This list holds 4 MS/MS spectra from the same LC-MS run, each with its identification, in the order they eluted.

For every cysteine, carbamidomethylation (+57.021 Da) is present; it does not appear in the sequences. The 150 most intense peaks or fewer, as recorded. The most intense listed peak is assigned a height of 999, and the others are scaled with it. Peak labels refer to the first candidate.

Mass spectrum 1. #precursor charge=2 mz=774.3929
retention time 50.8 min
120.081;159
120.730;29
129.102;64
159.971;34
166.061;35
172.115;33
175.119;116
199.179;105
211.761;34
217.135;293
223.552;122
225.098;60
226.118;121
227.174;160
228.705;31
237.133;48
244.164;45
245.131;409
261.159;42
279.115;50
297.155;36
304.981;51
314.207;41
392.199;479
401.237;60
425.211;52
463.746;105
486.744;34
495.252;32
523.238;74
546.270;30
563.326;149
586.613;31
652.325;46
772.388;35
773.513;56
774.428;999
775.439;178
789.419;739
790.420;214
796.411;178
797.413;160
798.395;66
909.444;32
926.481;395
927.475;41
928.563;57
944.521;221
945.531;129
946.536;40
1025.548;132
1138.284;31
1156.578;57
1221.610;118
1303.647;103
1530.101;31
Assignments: 244.164 y2+ +PK; 563.326 y4+ +YR; 789.419 y6+ +PE; 926.481 y7+ +H; 463.746 y7++; 1025.548 y8+ +V; 1156.578 y9+ +M; 1303.647 y10+ +F; 652.325 y10++; 245.131 b2+ +ML; 392.199 b3+ +F; 523.238 b4+ +M; 129.102 y1-H2O+; 772.388 y6-NH3+; 909.444 y7-NH3+; 217.135 a2+; 237.133 int VH; 261.159 int LF; 279.115 int FM; 120.081 imm. F; 790.420 y6+ M+1
Suggested sequence: MLFMVHPEYRPK
Match confidence: 0.99
Mass error: -4.9 ppm | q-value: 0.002

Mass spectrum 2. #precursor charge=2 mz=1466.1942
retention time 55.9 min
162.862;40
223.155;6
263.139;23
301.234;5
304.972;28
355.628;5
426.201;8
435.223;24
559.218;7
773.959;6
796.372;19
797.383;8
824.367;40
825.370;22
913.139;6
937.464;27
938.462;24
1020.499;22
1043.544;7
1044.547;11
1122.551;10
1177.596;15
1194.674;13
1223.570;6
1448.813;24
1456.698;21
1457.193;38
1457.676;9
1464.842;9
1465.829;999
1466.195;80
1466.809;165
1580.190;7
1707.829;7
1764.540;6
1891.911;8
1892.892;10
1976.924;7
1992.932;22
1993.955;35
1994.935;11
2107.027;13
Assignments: 435.223 y5+; 1020.499 y12+; 1891.911 y19+; 1992.932 y20+ +T; 263.139 b2+ +VY; 426.201 b3+ +Y; 824.367 b6+ +FNH; 937.464 b7+ +I; 1223.570 b10+ +TNA; 1892.892 b15-NH3+; 1456.698 parent-NH3++; 825.370 b6+ M+1; 938.462 b7+ M+1; 1457.193 parent-NH3++ M+1
Suggested sequence: VYYFNHITNASQWERPSGGSTVGGSSK with an M+2 precursor
Match confidence: 0.90
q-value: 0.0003

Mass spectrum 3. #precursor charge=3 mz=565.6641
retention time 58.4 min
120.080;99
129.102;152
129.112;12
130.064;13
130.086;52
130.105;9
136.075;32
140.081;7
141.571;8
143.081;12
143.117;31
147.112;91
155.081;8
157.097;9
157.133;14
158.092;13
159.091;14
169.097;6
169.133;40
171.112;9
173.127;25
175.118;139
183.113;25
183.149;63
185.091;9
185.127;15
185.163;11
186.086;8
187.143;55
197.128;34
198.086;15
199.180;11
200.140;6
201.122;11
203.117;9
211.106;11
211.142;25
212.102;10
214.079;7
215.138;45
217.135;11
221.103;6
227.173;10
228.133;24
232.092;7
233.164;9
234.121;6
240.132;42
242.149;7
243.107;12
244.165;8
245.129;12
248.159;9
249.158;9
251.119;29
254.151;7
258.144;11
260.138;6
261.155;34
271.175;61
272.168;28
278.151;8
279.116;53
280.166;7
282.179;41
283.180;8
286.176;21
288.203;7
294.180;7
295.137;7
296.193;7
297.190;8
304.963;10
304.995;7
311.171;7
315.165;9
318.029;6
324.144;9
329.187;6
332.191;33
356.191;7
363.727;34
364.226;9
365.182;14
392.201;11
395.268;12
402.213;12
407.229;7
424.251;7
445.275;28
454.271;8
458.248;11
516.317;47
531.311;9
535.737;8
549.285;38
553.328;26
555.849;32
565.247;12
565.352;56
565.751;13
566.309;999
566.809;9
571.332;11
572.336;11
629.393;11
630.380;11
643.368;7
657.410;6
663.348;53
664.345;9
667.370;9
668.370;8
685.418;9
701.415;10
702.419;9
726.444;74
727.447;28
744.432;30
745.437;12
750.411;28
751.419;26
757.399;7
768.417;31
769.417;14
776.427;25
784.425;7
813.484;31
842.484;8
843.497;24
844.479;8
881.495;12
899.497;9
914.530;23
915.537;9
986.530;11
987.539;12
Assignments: 147.112 y1+ +K; 261.155 y2+ +N; 332.191 y3+ +A; 445.275 y4+ +L; 516.317 y5+ +A; 629.393 y6+ +L; 726.444 y7+ +P; 363.727 y7++; 813.484 y8+ +S; 571.332 y12++; 258.144 b2+ +KE; 454.271 b4+ +PV; 553.328 b5+ +V; 667.370 b7+ +GG; 768.417 b8+ +T; 881.495 b9+ +L; 129.102 y1-H2O+; 130.086 y1-NH3+; 315.165 y3-NH3+; 240.132 b2-H2O+; 169.097 b3-H2O++; 750.411 b8-H2O+; 282.179 int PLA; 296.193 int PVV; 283.180 int PLA M+1; 364.226 y7++ M+1; 668.370 b7+ M+1; 727.447 y7+ M+1; 751.419 b8-H2O+ M+1; 769.417 b8+ M+1
Suggested sequence: KEPVVGGTLSPLALANK with an M+1 precursor
Match confidence: 0.99
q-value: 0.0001

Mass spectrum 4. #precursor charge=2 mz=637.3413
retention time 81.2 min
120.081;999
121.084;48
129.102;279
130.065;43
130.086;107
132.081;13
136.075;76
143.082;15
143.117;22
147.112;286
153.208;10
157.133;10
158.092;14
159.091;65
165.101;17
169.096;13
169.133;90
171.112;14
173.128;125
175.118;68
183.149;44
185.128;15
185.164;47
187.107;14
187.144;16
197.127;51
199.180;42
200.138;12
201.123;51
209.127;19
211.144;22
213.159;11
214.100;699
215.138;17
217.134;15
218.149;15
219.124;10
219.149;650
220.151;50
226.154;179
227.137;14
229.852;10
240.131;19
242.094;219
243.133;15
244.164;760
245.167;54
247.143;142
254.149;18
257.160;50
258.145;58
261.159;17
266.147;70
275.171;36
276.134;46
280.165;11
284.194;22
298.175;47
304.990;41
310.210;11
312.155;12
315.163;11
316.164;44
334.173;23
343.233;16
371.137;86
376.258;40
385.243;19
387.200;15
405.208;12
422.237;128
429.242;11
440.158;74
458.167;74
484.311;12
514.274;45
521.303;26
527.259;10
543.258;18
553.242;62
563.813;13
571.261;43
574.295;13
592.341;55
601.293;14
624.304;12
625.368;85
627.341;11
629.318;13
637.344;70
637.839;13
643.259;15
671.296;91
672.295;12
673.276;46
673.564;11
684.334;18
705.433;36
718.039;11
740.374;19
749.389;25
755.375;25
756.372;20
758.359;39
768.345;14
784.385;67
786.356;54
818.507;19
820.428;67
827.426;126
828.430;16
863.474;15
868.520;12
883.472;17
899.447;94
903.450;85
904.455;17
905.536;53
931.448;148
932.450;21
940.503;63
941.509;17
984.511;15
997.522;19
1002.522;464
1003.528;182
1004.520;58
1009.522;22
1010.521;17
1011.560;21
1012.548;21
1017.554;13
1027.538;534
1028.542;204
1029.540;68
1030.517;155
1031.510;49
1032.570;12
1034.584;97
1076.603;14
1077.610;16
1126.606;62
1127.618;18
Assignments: 147.112 y1+ +K; 244.164 y2+ +P; 343.233 y3+ +V; 827.426 y7+; 940.503 y8+ +I; 1027.538 y9+ +S; 514.274 y9++; 1126.606 y10+ +V; 563.813 y10++; 247.143 b2+ +FV; 334.173 b3+ +S; 671.296 b6+ +ISD(na); 784.385 b7+ +L; 931.448 b8+ +F; 1030.517 b9+ +V; 129.102 y1-H2O+; 130.086 y1-NH3+; 226.154 y2-H2O+; 227.137 y2-NH3+; 405.208 y7-H2O++; 1009.522 y9-H2O+; 316.164 b3-H2O+; 429.242 b4-H2O+; 219.149 a2+; 903.450 a8+; 1002.522 a9+; 637.344 parent++; 169.096 int VS-H2O; 169.133 int VP-CO; 173.128 int SI-CO; 187.107 int VS; 197.127 int VP; 201.123 int SI; 261.159 int LF; 120.081 imm. F; 121.084 imm. F M+1; 220.151 a2+ M+1; 245.167 y2+ M+1; 672.295 b6+ M+1; 828.430 y7+ M+1; 904.455 a8+ M+1; 932.450 b8+ M+1; 941.509 y8+ M+1; 1003.528 a9+ M+1; 1010.521 y9-H2O+ M+1; 1028.542 y9+ M+1; 1029.540 y9+ M+2; 1127.618 y10+ M+1
Suggested sequence: FVSISDLFVPK, carrying a sodium ion in place of a proton (+21.982 Da) at an undetermined site
Match confidence: 0.90

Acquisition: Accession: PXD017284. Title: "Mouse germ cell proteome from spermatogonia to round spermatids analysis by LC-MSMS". Derived from Mus musculus. Digestion was done with trypsin. The mass spectrometer used was Q Exactive HF, with HCD as the fragmentation method.